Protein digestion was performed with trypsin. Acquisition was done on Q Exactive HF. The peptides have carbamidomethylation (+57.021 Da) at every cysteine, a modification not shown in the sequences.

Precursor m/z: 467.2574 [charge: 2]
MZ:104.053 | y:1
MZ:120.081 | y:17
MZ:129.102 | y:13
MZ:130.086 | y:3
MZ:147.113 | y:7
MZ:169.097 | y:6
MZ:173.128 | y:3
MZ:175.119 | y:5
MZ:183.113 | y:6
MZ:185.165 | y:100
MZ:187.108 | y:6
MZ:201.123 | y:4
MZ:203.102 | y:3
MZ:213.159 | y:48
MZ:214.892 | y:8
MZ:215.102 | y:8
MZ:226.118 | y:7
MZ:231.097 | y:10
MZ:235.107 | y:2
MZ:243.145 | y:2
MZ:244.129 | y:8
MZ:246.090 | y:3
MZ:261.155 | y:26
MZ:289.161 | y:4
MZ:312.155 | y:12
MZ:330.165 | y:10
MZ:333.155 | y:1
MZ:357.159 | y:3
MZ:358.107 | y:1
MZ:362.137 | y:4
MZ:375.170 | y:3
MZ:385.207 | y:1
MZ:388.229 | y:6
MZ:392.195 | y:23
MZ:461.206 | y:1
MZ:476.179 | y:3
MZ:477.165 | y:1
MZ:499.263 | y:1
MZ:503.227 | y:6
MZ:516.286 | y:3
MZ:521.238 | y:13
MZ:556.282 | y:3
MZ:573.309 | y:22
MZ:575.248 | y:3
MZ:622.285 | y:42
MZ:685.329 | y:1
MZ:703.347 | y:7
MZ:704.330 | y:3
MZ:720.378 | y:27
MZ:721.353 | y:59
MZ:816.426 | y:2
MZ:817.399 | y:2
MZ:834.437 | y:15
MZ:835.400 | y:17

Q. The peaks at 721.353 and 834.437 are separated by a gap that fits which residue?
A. The peaks are 113.084 apart, matching leucine or isoleucine (L/I) with residue mass 113.084.

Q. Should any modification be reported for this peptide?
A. The answer is no.

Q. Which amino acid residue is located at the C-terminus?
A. K, that is, lysine.

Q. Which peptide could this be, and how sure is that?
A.
  VLVTEMNK (99%)

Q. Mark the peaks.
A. 104.05 (imm. M); 129.10 (y1-H2O); 130.09 (y1-NH3); 147.11 (y1); 173.13 (internal VT-CO); 183.11 (internal VT-H2O); 185.17 (a2); 201.12 (internal VT); 203.10 (internal TE-CO); 213.16 (b2); 231.10 (internal TE); 243.15 (y2-H2O); 244.13 (y2-NH3); 246.09 (internal MN); 261.16 (y2); 312.16 (internal VTE-H2O); 330.17 (internal VTE); 362.14 (internal TEM); 375.17 (y3-NH3); 392.20 (y3); 461.21 (internal VTEM); 476.18 (internal TEMN); 503.23 (y4-H2O); 521.24 (y4); 622.29 (y5); 703.35 (y6-H2O); 704.33 (y6-NH3); 721.35 (y6); 816.43 (y7-H2O); 834.44 (y7)
Probably co-isolated: VDFGQVNR/2 at m/z 467.74, with 175.12 (y1); 215.10 (b2); 289.16 (y2); 388.23 (y3); 516.29 (y4); 573.31 (y5); 720.38 (y6); 835.40 (y7)